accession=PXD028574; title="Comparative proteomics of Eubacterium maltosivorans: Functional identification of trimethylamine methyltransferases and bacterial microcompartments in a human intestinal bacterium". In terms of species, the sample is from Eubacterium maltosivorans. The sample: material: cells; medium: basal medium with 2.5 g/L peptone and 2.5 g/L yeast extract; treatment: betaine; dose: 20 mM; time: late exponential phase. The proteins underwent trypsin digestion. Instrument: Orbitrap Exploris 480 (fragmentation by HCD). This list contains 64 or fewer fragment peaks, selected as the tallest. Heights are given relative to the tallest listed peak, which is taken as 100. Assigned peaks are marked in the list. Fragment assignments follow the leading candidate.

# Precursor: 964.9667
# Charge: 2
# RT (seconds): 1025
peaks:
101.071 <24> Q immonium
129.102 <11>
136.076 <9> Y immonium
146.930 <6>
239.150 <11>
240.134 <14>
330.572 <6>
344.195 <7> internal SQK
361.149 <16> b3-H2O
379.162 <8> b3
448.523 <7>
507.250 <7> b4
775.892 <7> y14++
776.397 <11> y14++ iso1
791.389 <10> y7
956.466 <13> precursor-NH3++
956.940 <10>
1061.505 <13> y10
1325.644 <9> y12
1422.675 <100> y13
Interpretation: YSQKPTYGNVANSMNVR
P(correct): 90%
Modifications: none
Elemental formula: C82H129N25O27S
Precursor mass error: -1.1 ppm
Explained intensity: 78%
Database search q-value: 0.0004
Observed mass: 1927.919 Da
Stretches of unproven order: Y1-Q3, T6-Y7, G8-V10, A11-R17